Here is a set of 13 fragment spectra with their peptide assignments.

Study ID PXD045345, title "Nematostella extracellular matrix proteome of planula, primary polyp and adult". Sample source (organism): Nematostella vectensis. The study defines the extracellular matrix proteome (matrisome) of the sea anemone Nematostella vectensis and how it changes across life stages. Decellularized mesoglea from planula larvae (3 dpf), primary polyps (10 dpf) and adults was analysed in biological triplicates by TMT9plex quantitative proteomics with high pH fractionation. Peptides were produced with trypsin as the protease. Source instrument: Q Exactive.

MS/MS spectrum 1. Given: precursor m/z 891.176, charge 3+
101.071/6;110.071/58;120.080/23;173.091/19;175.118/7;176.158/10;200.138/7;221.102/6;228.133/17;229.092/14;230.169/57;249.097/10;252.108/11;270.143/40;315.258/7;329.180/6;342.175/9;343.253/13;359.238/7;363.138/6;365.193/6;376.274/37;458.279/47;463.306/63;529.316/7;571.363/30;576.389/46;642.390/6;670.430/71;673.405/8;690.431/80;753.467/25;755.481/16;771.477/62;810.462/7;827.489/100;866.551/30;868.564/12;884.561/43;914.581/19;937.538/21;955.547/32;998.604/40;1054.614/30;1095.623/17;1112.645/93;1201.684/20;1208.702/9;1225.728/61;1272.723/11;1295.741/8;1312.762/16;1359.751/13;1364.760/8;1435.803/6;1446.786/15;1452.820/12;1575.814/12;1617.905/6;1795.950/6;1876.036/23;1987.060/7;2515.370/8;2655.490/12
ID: [TMT6plex]-LDLVTLNNLSSAFVQHNLSK[TMT6plex] (99%)
Marked peaks: 101.071: immonium Q, 110.071: immonium H, 120.080: immonium F, 200.138: internal-LN-CO, 228.133: internal-LN, 229.092: internal-NN, 230.169: whole tag, 252.108: internal-HN, 315.258: a1, 329.180: internal-TLN, 342.175: internal-LNN, 343.253: b1, 365.193: internal-VQH, 376.274: y1, 458.279: b2, 463.306: y2, 571.363: b3, 576.389: y3, 670.430: b4, 673.405: y4-NH3, 690.431: y4, 753.467: b5-H2O, 771.477: b5, 810.462: y5-NH3, 827.489: y5, 866.551: b6-H2O, 884.561: b6, 937.538: y6-H2O, 955.547: y6, 998.604: b7, 1054.614: y7, 1095.623: b8-NH3, 1112.645: b8, 1201.684: y8, 1208.702: b9-NH3, 1225.728: b9, 1272.723: y9, 1295.741: b10-NH3, 1312.762: b10, 1359.751: y10, 1446.786: y11, 1452.820: b12-H2O, 1617.905: b13

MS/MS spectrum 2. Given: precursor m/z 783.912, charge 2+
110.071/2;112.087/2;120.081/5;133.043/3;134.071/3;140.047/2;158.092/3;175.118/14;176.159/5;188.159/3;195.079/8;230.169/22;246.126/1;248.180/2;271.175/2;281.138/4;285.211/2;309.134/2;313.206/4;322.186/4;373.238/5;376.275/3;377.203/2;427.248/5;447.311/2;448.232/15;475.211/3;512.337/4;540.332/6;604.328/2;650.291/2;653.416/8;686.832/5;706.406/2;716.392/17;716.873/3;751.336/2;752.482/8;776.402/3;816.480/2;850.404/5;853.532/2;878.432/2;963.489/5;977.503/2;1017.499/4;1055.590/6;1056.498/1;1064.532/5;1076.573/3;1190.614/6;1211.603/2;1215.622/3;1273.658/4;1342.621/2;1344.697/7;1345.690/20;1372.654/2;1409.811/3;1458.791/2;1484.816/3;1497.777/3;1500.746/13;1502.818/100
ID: [TMT6plex]-M[Oxidation]NLLVTSDC[Carbamidomethyl]IR (99%)
Marked peaks: 112.087: immonium R-NH3, 133.043: immonium C(cam), 158.092: y1-NH3, 175.118: y1, 230.169: whole tag, 271.175: y2-NH3, 377.203: b1, 427.248: b2-CH4SO, 448.232: y3, 540.332: b3-CH4SO, 604.328: b3, 650.291: y5, 653.416: b4-CH4SO, 751.336: y6, 752.482: b5-CH4SO, 816.480: b5, 850.404: y7, 853.532: b6-CH4SO, 963.489: y8, 1055.590: b8-CH4SO, 1076.573: y9, 1190.614: y10, 1215.622: b9-CH4SO

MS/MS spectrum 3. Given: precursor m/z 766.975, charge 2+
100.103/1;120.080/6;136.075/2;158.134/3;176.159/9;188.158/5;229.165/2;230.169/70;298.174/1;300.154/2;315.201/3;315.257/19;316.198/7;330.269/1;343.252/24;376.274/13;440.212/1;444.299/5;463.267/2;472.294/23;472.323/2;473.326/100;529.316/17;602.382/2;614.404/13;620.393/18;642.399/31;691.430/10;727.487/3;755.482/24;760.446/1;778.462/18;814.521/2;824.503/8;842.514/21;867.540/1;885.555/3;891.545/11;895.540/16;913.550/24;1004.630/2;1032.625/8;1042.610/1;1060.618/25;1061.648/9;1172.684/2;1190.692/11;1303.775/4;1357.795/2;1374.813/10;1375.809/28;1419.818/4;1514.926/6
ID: [TMT6plex]-IEGLLSAFPK[TMT6plex] (99%)
Marked peaks: 120.080: immonium F, 230.169: whole tag, 300.154: internal-EGL, 315.257: a1, 343.252: b1, 376.274: y1, 444.299: a2, 472.294: b2, 473.326: y2, 529.316: b3, 602.382: y3-H2O, 614.404: a4, 620.393: y3, 642.399: b4, 691.430: y4, 727.487: a5, 755.482: b5, 760.446: y5-H2O, 778.462: y5, 814.521: a6, 824.503: b6-H2O, 842.514: b6, 885.555: a7, 891.545: y6, 895.540: b7-H2O, 913.550: b7, 1004.630: y7, 1032.625: a8, 1042.610: b8-H2O, 1060.618: b8, 1061.648: y8, 1172.684: y9-H2O, 1190.692: y9

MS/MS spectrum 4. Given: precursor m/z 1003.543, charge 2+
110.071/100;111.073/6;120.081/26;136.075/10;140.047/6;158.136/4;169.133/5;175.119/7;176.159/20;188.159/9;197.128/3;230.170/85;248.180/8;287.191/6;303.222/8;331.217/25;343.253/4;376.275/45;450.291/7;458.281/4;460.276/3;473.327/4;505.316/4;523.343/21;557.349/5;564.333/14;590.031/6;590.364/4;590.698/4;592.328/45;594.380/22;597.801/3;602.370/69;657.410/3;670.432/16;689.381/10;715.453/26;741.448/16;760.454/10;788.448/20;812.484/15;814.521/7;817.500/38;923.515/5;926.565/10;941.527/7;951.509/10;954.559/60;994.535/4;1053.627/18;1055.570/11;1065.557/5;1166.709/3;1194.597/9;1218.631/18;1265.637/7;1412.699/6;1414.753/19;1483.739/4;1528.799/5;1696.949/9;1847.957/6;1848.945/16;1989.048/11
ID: [TMT6plex]-TFNPVYNEAFAFK[TMT6plex] (99%)
Marked peaks: 120.081: immonium F, 136.075: immonium Y, 169.133: internal-PV-CO, 197.128: internal-PV, 230.170: whole tag, 303.222: a1, 331.217: b1, 376.275: y1, 450.291: a2, 460.276: b2-H2O, 523.343: y2, 564.333: a3, 592.328: b3, 594.380: y3, 689.381: b4, 741.448: y4, 760.454: a5, 788.448: b5, 812.484: y5, 923.515: y6-H2O, 941.527: y6, 951.509: b6, 994.535: precursor-H2O^2+, 1055.570: y7, 1065.557: b7, 1194.597: b8, 1218.631: y8, 1265.637: b9, 1412.699: b10, 1414.753: y10, 1483.739: b11, 1528.799: y11

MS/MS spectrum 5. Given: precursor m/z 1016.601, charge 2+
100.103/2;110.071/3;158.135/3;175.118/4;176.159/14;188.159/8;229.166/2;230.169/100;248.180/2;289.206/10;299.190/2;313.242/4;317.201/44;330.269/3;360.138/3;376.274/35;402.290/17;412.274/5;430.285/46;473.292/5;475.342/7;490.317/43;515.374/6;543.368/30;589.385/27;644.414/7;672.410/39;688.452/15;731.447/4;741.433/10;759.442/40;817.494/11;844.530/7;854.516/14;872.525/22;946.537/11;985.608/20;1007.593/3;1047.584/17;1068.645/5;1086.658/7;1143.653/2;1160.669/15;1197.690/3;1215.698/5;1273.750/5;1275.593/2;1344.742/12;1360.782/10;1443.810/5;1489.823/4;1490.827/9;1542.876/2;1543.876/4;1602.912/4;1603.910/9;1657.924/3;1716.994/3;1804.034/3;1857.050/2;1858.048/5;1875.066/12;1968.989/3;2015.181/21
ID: [TMT6plex]-SILESILTEEVVNK[TMT6plex] (99%)
Marked peaks: 230.169: whole tag, 289.206: a1, 317.201: b1, 360.138: internal-TEE, 376.274: y1, 402.290: a2, 412.274: b2-H2O, 430.285: b2, 473.292: y2-NH3, 490.317: y2, 515.374: a3, 543.368: b3, 589.385: y3, 644.414: a4, 672.410: b4, 688.452: y4, 731.447: a5, 741.433: b5-H2O, 759.442: b5, 817.494: y5, 844.530: a6, 854.516: b6-H2O, 872.525: b6, 946.537: y6, 985.608: b7, 1007.593: precursor-H2O^2+, 1047.584: y7, 1068.645: b8-H2O, 1086.658: b8, 1160.669: y8, 1197.690: b9-H2O, 1215.698: b9, 1273.750: y9, 1344.742: b10, 1360.782: y10, 1443.810: b11, 1489.823: y11, 1542.876: b12, 1602.912: y12

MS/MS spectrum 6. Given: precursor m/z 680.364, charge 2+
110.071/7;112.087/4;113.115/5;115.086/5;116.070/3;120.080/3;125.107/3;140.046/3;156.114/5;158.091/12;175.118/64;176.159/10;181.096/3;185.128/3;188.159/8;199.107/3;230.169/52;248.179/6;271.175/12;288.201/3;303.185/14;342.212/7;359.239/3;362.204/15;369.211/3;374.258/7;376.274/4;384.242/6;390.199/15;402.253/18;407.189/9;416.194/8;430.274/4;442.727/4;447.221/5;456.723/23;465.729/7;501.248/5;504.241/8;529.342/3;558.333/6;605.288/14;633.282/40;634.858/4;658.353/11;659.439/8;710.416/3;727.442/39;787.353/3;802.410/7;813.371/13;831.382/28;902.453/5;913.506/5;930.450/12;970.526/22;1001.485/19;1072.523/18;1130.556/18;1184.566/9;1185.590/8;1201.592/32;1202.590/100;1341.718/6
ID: [TMT6plex]-C[Carbamidomethyl]GGEPTVAALR (99%)
Marked peaks: 112.087: immonium R-NH3, 158.091: y1-NH3, 175.118: y1, 181.096: internal-PT-H2O, 185.128: internal-AL, 199.107: internal-PT, 230.169: whole tag, 271.175: y2-NH3, 288.201: y2, 342.212: y3-NH3, 359.239: y3, 362.204: a1, 369.211: internal-PTVA, 390.199: b1, 430.274: y4, 447.221: b2, 504.241: b3, 529.342: y5, 605.288: a4, 633.282: b4, 710.416: y7-NH3, 727.442: y7, 813.371: b6-H2O, 831.382: b6, 902.453: a7, 913.506: y9, 930.450: b7, 970.526: y10, 1001.485: b8, 1072.523: b9

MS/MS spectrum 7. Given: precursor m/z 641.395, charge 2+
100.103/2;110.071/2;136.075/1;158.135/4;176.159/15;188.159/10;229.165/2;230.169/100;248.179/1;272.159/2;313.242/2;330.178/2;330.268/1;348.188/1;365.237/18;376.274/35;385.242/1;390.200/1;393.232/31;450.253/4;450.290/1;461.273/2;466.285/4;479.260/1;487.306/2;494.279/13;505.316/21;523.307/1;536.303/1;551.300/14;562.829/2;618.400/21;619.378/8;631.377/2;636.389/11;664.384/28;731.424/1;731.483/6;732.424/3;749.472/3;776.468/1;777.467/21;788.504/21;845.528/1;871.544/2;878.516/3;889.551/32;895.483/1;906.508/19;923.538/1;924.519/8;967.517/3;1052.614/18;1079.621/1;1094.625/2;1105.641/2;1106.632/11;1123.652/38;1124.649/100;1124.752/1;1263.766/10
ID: [TMT6plex]-YTGLLEK[TMT6plex] (99%)
Marked peaks: 136.075: immonium Y, 230.169: whole tag, 272.159: internal-TGL, 365.237: a1, 376.274: y1, 385.242: internal-TGLL, 393.232: b1, 466.285: a2, 487.306: y2-H2O, 494.279: b2, 505.316: y2, 523.307: a3, 551.300: b3, 618.400: y3, 636.389: a4, 664.384: b4, 731.483: y4, 749.472: a5, 777.467: b5, 788.504: y5, 871.544: y6-H2O, 878.516: a6, 889.551: y6, 906.508: b6

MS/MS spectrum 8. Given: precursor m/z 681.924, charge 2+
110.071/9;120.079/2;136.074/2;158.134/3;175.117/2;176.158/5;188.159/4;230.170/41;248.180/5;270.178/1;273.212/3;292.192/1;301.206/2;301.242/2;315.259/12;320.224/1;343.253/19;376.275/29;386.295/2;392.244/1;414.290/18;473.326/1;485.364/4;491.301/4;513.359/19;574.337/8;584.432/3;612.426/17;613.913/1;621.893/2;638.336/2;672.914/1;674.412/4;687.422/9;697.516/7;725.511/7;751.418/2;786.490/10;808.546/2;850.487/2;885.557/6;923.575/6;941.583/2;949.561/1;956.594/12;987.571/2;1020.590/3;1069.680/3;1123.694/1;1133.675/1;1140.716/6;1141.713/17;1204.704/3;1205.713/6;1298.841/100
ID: [TMT6plex]-IAVVIM[Oxidation]DK[TMT6plex] (99%)
Marked peaks: 230.170: whole tag, 270.178: internal-AVV, 315.259: a1, 343.253: b1, 376.275: y1, 386.295: a2, 414.290: b2, 485.364: a3, 491.301: y2, 513.359: b3, 574.337: y3-CH4SO, 584.432: a4, 612.426: b4, 638.336: y3, 672.914: precursor-H2O^2+, 687.422: y4-CH4SO, 697.516: a5, 725.511: b5, 751.418: y4, 786.490: y5-CH4SO, 808.546: b6-CH4SO, 850.487: y5, 885.557: y6-CH4SO, 923.575: b7-CH4SO, 949.561: y6, 956.594: y7-CH4SO, 987.571: b7, 1020.590: y7

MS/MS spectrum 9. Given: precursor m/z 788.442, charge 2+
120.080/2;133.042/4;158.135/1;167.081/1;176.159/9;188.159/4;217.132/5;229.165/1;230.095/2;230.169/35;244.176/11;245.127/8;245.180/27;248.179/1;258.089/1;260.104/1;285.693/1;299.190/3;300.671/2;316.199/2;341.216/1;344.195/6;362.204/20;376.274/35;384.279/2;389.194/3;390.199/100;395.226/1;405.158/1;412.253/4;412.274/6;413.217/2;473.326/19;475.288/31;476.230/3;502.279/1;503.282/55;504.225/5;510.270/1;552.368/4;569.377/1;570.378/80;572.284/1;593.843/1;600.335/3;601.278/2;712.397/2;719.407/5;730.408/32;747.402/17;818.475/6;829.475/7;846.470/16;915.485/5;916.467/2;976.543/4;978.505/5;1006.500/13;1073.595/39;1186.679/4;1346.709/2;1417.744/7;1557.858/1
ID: [TMT6plex]-C[Carbamidomethyl]IPFVC[Carbamidomethyl]PPK[TMT6plex] (99%)
Marked peaks: 120.080: immonium F, 133.042: immonium C(cam), 217.132: internal-PF-CO, 230.095: internal-C[Carbamidomethyl]P-CO, 230.169: whole tag, 245.127: internal-PF, 258.089: internal-C[Carbamidomethyl]P, 260.104: internal-VC[Carbamidomethyl], 344.195: internal-PFV, 362.204: a1, 376.274: y1, 390.199: b1, 473.326: y2, 475.288: a2, 503.282: b2, 504.225: internal-PFVC[Carbamidomethyl], 552.368: y3-H2O, 570.378: y3, 593.843: y8^2+, 600.335: b3, 601.278: internal-PFVC[Carbamidomethyl]P, 712.397: y4-H2O, 719.407: a4, 730.408: y4, 747.402: b4, 818.475: a5, 829.475: y5, 846.470: b5, 976.543: y6, 978.505: a6, 1006.500: b6, 1073.595: y7, 1186.679: y8

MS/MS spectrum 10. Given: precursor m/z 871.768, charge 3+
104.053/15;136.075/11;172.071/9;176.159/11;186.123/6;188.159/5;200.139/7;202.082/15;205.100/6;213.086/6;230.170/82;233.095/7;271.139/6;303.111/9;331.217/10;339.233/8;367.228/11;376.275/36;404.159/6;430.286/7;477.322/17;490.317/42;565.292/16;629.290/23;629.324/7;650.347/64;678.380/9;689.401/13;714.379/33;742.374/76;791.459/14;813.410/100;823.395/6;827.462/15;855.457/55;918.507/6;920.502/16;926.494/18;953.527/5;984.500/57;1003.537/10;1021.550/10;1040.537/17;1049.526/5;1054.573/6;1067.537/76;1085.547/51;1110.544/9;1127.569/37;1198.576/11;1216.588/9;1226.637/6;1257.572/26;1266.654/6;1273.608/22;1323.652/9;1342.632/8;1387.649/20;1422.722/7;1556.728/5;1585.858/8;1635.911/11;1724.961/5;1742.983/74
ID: [TMT6plex]-HM[Oxidation]DIIETMGNVSNIYC[Carbamidomethyl]NK[TMT6plex] (99%)
Marked peaks: 104.053: immonium M, 136.075: immonium Y, 172.071: internal-GN, 202.082: internal-SN, 205.100: internal-TM-CO, 230.170: whole tag, 233.095: internal-TM, 271.139: internal-GNV, 303.111: internal-MGN, 339.233: a1, 367.228: b1, 376.275: y1, 404.159: internal-TMGN, 490.317: y2, 565.292: b3-CH4SO, 629.290: b3, 650.347: y3, 678.380: b4-CH4SO, 714.379: a4, 742.374: b4, 791.459: b5-CH4SO, 813.410: y4, 827.462: a5, 855.457: b5, 920.502: b6-CH4SO, 926.494: y5, 984.500: b6, 1021.550: b7-CH4SO, 1040.537: y6, 1067.537: b7-H2O, 1085.547: b7, 1110.544: y7-NH3, 1127.569: y7, 1198.576: b8-H2O, 1216.588: b8, 1226.637: y8, 1273.608: b9, 1323.652: y9-NH3, 1387.649: b10, 1422.722: b11-CH4SO, 1556.728: b12-NH3

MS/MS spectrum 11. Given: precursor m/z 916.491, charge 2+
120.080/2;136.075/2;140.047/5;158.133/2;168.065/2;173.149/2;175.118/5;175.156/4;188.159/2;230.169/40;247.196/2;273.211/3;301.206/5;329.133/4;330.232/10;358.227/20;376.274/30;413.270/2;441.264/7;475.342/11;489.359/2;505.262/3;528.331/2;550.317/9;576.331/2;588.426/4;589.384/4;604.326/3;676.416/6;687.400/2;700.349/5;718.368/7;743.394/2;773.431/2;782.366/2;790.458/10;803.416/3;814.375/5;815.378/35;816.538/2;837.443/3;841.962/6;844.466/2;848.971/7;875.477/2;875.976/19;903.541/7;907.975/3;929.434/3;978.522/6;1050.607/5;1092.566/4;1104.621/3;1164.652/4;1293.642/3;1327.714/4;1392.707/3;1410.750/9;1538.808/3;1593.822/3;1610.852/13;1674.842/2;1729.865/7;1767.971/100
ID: [TMT6plex]-QM[Oxidation]YNFLNSNVK[TMT6plex] (99%)
Marked peaks: 120.080: immonium F, 136.075: immonium Y, 230.169: whole tag, 330.232: a1, 358.227: b1, 376.274: y1, 441.264: b2-CH4SO, 475.342: y2, 505.262: b2, 589.384: y3, 604.326: b3-CH4SO, 676.416: y4, 718.368: b4-CH4SO, 773.431: y5-NH3, 782.366: b4, 790.458: y5, 903.541: y6, 907.975: precursor-NH3^2+, 929.434: b5, 978.522: b6-CH4SO, 1050.607: y7, 1092.566: b7-CH4SO, 1164.652: y8, 1293.642: b9-CH4SO, 1327.714: y9, 1392.707: b10-CH4SO, 1410.750: y10-CH4SO

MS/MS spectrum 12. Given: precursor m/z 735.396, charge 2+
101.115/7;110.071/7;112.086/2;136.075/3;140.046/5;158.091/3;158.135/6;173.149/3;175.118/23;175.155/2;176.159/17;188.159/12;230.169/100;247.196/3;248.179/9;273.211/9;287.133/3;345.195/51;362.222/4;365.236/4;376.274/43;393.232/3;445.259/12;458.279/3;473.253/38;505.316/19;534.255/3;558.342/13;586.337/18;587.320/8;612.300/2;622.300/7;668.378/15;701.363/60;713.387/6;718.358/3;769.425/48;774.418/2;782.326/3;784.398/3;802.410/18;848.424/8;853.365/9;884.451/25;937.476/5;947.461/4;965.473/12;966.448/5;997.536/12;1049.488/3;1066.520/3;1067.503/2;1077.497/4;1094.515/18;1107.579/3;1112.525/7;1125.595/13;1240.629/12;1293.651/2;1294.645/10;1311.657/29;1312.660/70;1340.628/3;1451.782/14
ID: [TMT6plex]-DQIDTYEK[TMT6plex] (99%)
Marked peaks: 136.075: immonium Y, 230.169: whole tag, 345.195: b1, 376.274: y1, 445.259: a2, 473.253: b2, 505.316: y2, 558.342: a3, 586.337: b3, 668.378: y3, 701.363: b4, 769.425: y4, 774.418: a5, 784.398: b5-H2O, 802.410: b5, 884.451: y5, 937.476: a6, 947.461: b6-H2O, 965.473: b6, 997.536: y6, 1066.520: a7, 1077.497: b7-NH3, 1094.515: b7, 1107.579: y7-H2O, 1125.595: y7

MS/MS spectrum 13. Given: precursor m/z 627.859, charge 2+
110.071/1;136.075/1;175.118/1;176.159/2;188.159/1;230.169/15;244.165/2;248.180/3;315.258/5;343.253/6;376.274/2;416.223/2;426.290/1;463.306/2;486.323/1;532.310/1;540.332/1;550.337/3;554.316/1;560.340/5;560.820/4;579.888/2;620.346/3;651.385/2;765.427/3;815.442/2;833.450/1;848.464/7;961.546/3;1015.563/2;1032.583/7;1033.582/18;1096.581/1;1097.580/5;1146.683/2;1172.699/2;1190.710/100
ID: [TMT6plex]-LM[Oxidation]NTSSK[TMT6plex] (90%)
Marked peaks: 230.169: whole tag, 315.258: a1, 343.253: b1, 376.274: y1, 426.290: b2-CH4SO, 463.306: y2, 540.332: b3-CH4SO, 550.337: y3, 651.385: y4, 765.427: y5, 815.442: b6-CH4SO, 848.464: y6-CH4SO